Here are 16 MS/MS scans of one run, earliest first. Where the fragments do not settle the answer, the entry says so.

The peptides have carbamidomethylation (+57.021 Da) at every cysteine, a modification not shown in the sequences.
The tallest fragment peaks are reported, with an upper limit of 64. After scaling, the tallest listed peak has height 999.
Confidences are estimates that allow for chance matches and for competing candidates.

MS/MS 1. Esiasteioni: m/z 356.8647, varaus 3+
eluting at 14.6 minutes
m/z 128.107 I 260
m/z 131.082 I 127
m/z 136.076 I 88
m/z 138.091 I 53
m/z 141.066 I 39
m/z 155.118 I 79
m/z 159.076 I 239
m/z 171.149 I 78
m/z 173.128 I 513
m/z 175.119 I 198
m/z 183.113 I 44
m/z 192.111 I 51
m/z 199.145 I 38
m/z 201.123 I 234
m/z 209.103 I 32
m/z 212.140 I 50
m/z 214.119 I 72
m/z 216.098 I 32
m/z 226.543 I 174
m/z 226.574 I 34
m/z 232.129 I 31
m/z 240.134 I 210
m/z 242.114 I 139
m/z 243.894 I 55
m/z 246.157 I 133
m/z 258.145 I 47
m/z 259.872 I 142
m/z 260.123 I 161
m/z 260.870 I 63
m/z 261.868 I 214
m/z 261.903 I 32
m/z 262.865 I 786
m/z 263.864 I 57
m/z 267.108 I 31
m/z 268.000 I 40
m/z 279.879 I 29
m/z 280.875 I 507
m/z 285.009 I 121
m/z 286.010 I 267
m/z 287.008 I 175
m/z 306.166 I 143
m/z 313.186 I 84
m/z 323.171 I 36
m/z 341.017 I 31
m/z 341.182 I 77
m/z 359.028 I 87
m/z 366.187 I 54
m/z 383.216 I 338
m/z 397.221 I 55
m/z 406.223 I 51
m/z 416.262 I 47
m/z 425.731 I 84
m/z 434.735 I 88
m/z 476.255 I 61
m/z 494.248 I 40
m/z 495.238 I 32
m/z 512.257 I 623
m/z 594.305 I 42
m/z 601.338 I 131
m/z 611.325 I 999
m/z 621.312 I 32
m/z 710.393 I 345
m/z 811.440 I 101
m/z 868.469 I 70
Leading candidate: VTGTVVEHAR
Reliability: very strong, 99%
Precursor mass error: -0.1 ppm; Precursor neutral mass: 1067.572 Da
Identified fragments: internal TG-CO = 131.082, internal TG-H2O = 141.066, internal TG = 159.076, internal VV-CO = 171.149, a2 = 173.128, y1 = 175.119, b2-H2O = 183.113, y3^2 = 192.111, internal VV = 199.145, b2 = 201.123, internal HA = 209.103, b3-H2O = 240.134, internal TGT-H2O = 242.114, y2 = 246.157, b3 = 258.145, internal TGT = 260.123, internal EH = 267.108, y5^2 = 306.166, b4-H2O = 341.182, y3-NH3 = 366.187, y3 = 383.216, y7-H2O^2 = 397.221, y7^2 = 406.223, y8-H2O^2 = 425.731, y8^2 = 434.735, y9-H2O^2 = 476.255, y4-H2O = 494.248, y4 = 512.257, y5 = 611.325, y6 = 710.393, y7 = 811.440, y8 = 868.469

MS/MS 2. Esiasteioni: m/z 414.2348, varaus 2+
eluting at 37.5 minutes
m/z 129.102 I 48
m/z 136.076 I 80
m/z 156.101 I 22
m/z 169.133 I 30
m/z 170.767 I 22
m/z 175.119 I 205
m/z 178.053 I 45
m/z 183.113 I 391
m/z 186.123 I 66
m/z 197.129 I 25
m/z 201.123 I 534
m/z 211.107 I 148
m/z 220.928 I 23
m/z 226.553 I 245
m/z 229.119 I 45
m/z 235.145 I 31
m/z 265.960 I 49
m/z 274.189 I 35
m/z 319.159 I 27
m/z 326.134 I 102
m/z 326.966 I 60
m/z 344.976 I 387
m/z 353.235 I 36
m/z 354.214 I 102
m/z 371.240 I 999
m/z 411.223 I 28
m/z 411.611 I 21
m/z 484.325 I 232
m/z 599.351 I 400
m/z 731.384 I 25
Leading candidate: EVDIPVR
Reliability: very strong, 99%
Precursor mass error: +0.2 ppm; Precursor neutral mass: 826.455 Da
Identified fragments: internal PV-CO = 169.133, y1 = 175.119, internal PV = 197.129, a2 = 201.123, b2-H2O = 211.107, b2 = 229.119, y2 = 274.189, b3-H2O = 326.134, y3-NH3 = 354.214, y3 = 371.240, y4 = 484.325, y5 = 599.351

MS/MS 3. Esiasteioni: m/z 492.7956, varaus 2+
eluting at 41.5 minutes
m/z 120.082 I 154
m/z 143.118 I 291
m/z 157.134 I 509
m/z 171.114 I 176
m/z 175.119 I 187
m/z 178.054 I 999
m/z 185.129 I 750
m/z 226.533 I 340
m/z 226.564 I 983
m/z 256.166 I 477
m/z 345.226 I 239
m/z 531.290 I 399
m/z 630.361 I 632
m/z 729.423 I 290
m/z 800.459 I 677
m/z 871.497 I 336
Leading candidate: IAAVVADVAR
Reliability: very strong, 99%
Precursor mass error: +0.3 ppm; Precursor neutral mass: 983.577 Da
Identified fragments: internal AV-CO = 143.118, a2 = 157.134, internal AV = 171.114, y1 = 175.119, b2 = 185.129, b3 = 256.166, y3 = 345.226, y5 = 531.290, y6 = 630.361, y7 = 729.423, y8 = 800.459, y9 = 871.497

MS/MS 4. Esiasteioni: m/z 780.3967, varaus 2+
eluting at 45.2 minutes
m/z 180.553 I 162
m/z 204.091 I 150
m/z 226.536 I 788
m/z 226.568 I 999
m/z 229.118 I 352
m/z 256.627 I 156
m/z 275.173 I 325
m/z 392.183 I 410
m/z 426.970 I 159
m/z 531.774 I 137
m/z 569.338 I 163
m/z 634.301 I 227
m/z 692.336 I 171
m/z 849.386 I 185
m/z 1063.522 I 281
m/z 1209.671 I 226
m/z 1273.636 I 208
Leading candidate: TGQPITITNPNM(+15.99)TR
Reliability: strong, 90%
Precursor mass error: +1.0 ppm; Precursor neutral mass: 1558.779 Da
Identified fragments: y5 = 634.301, y7 = 849.386, y9 = 1063.522, y11 = 1273.636

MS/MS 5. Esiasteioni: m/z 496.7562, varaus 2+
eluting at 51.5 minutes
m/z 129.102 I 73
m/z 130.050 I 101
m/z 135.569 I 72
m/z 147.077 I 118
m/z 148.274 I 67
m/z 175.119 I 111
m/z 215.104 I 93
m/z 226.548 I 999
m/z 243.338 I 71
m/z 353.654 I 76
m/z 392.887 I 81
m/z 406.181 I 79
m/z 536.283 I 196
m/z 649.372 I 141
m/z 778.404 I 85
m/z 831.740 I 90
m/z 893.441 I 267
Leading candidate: VDELFVDR
Reliability: very strong, 99%
Precursor mass error: +0.4 ppm; Precursor neutral mass: 991.498 Da
Identified fragments: y1 = 175.119, b2 = 215.104, y4 = 536.283, y5 = 649.372, y6 = 778.404, y7 = 893.441

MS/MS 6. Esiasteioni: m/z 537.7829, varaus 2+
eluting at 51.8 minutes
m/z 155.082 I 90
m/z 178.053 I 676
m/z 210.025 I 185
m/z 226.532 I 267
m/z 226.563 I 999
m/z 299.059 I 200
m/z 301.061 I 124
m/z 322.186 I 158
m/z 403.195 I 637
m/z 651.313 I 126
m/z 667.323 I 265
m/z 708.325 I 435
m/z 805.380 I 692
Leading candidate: LGVPGEAEFR
Reliability: strong, 90%
Precursor mass error: +0.6 ppm; Precursor neutral mass: 1073.551 Da
Identified fragments: internal PG = 155.082, y2 = 322.186, y7^2 = 403.195, y5 = 651.313, y6 = 708.325, y7 = 805.380

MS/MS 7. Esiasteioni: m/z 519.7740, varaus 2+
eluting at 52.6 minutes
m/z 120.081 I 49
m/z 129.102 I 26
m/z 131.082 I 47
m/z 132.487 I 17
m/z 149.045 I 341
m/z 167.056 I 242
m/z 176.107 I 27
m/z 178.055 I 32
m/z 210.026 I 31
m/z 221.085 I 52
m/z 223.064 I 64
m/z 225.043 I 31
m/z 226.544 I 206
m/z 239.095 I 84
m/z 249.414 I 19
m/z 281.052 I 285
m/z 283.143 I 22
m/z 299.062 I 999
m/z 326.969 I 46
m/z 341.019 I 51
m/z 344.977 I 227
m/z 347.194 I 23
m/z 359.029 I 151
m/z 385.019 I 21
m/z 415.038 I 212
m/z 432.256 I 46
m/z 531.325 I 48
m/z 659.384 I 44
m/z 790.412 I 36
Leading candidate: FTMQVISGR
Reliability: strong, 90%
Precursor mass error: +0.6 ppm; Precursor neutral mass: 1037.533 Da
Identified fragments: F immonium = 120.081, y4 = 432.256, y5 = 531.325, y6 = 659.384, y7 = 790.412

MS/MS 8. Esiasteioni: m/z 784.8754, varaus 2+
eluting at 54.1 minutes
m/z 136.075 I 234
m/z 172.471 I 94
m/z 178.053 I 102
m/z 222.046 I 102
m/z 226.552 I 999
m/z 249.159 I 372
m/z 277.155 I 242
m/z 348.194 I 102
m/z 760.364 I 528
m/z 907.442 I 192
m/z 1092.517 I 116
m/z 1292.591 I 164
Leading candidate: YLAEGQFPSGSMGPK
Reliability: strong, 90%
Precursor mass error: +1.4 ppm; Precursor neutral mass: 1567.736 Da
Identified fragments: Y immonium = 136.075, a2 = 249.159, b2 = 277.155, b3 = 348.194, y8 = 760.364, y9 = 907.442, y11 = 1092.517, y13 = 1292.591

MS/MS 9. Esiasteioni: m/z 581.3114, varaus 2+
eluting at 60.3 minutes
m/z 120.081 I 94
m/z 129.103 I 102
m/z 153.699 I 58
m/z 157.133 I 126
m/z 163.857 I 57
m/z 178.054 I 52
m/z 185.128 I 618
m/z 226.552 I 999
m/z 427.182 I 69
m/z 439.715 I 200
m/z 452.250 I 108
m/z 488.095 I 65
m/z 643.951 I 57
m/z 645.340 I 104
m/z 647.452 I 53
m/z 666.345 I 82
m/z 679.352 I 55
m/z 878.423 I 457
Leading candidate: IAVPDDVTGFK
Reliability: strong, 90%
Precursor mass error: +0.4 ppm; Precursor neutral mass: 1160.608 Da
Identified fragments: F immonium = 120.081, y1-H2O = 129.103, a2 = 157.133, b2 = 185.128, internal VPDD = 427.182, y8^2 = 439.715, y4 = 452.250, y6 = 666.345, y8 = 878.423

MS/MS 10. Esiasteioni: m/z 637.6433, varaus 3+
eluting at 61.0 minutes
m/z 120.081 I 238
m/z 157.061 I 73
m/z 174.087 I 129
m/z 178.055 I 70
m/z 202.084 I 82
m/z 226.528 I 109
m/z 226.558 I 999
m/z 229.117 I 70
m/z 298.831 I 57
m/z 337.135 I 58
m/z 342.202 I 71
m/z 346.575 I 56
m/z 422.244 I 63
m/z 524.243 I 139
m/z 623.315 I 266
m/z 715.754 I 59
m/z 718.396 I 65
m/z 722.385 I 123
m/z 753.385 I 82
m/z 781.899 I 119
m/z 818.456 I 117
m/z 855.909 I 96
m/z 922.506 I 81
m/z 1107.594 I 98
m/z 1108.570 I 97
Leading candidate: NSFGFGGHNASLVVGRYE
Reliability: strong, 90%
Precursor mass error: +0.5 ppm; Precursor neutral mass: 1909.908 Da
Identified fragments: F immonium = 120.081, a2 = 174.087, b2 = 202.084, y4 = 524.243, y5 = 623.315, y6 = 722.385, y14^2 = 753.385, y15^2 = 781.899, y7-NH3 = 818.456, y8 = 922.506, y10 = 1107.594

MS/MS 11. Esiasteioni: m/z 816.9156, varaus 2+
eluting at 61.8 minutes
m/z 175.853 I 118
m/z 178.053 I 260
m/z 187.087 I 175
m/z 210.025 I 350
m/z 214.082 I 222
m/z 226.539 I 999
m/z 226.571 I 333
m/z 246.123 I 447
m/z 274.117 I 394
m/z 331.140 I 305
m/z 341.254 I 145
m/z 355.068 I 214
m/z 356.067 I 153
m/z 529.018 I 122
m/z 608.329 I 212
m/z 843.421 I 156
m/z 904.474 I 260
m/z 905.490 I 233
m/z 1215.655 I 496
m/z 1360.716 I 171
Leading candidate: SWGSPTITNDGVSIAK
Reliability: strong, 90%
Precursor mass error: +0.7 ppm; Precursor neutral mass: 1631.817 Da
Identified fragments: a2 = 246.123, b2 = 274.117, b3 = 331.140, y12^2 = 608.329, y9 = 904.474, y12 = 1215.655

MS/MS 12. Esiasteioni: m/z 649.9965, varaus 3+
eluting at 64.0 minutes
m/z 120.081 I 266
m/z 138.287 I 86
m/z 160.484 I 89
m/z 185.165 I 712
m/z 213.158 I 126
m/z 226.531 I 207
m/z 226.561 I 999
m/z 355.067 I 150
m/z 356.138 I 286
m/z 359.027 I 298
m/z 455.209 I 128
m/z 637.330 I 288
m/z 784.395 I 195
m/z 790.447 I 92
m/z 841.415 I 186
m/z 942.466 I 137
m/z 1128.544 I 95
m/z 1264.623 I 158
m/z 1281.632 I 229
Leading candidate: VISMHVGPGQTGFGIERY
Reliability: strong, 90%
Precursor mass error: +0.2 ppm; Precursor neutral mass: 1946.968 Da
Identified fragments: F immonium = 120.081, a2 = 185.165, b2 = 213.158, internal SMH = 356.138, internal SMHV = 455.209, y5 = 637.330, y6 = 784.395, y7 = 841.415, y8 = 942.466, y12 = 1281.632

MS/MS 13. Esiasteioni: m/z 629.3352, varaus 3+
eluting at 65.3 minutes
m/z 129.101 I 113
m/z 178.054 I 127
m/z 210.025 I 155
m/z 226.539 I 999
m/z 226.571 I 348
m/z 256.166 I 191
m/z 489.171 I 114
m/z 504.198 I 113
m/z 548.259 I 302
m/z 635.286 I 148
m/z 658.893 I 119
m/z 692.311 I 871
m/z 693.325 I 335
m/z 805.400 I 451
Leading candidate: LAAAVSNAGGLGVIGSGAMNR
Reliability: strong, 90%
Precursor mass error: -0.1 ppm; Precursor neutral mass: 1884.984 Da
Identified fragments: b3 = 256.166, y5 = 548.259, y6 = 635.286, y7 = 692.311, y8 = 805.400

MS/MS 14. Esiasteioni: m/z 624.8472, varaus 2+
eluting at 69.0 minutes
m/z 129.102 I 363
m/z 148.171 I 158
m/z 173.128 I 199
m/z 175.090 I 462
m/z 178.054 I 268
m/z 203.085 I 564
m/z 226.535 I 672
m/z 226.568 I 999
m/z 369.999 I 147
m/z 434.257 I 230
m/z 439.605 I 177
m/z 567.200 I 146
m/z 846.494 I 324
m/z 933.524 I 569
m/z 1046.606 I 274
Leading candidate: MALSGELLSTVK
Reliability: moderate, 75%
Next best: MALSGELISTVK (very weak, 15%)
Precursor neutral mass: 1247.680 Da
Identified fragments, assuming the first: y1-H2O = 129.102, a2 = 175.090, b2 = 203.085, y4 = 434.257, y8 = 846.494, y9 = 933.524, y10 = 1046.606

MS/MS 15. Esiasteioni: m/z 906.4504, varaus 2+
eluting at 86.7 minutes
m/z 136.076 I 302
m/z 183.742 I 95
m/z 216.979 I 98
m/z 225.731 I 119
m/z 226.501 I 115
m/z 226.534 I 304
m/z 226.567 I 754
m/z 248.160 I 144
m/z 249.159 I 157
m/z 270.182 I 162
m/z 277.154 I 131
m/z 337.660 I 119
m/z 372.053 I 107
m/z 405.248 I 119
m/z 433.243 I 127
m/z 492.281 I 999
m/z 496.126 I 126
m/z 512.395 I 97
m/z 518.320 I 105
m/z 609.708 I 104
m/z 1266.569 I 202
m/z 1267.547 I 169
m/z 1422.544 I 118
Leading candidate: VGIYIDDEGNMIPFTK
Reliability: strong, 90%
Precursor mass error: +2.8 ppm; Precursor neutral mass: 1810.886 Da
Identified fragments: Y immonium = 136.076, y2 = 248.160, internal IY-CO = 249.159, b3 = 270.182, internal IY = 277.154, a4 = 405.248, b4 = 433.243, y4 = 492.281, y11 = 1266.569

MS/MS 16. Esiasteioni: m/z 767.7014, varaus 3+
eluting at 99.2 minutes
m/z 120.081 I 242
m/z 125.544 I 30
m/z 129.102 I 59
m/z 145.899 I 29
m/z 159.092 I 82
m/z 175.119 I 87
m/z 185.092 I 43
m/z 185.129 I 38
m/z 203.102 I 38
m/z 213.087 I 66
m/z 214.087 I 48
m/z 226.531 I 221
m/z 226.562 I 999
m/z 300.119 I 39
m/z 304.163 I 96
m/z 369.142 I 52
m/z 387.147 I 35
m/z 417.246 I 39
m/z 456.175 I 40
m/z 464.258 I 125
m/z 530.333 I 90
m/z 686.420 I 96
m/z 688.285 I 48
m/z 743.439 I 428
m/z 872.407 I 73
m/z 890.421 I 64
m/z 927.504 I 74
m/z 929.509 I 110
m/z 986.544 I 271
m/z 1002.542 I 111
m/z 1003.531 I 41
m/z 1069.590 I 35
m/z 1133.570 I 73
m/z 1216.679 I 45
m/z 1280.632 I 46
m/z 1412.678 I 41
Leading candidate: ETSSSDVIAMFM(+15.99)GWGGVLIER
Reliability: strong, 95%
Precursor mass error: +0.3 ppm; Precursor neutral mass: 2300.082 Da
Identified fragments: F immonium = 120.081, W immonium = 159.092, y1 = 175.119, internal IA = 185.129, a2 = 203.102, b2-H2O = 213.087, b3-H2O = 300.119, y2 = 304.163, b4-H2O = 387.147, y3 = 417.246, y4 = 530.333, y6 = 686.420, b7-H2O = 688.285, y7 = 743.439, b9-H2O = 872.407, b9 = 890.421, y8 = 929.509, y9 = 986.544, y10 = 1133.570, y11 = 1280.632

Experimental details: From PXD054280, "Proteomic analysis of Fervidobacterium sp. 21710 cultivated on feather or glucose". The study asks which enzymes the thermophilic anaerobic bacterium Fervidobacterium sp. 21710 uses to degrade chicken feather keratin. Cells were grown with feather or glucose as sole carbon source, and both the cellular proteome and the exoproteome were analysed by label-free shotgun proteomics and compared between feather and glucose cultures. Conditions of this sample: organism: Fervidobacterium sp; strain: DSM 21710; genome: CP126500. Cleavage enzyme: trypsin. Measurements were performed with Orbitrap Exploris 480 as the instrument.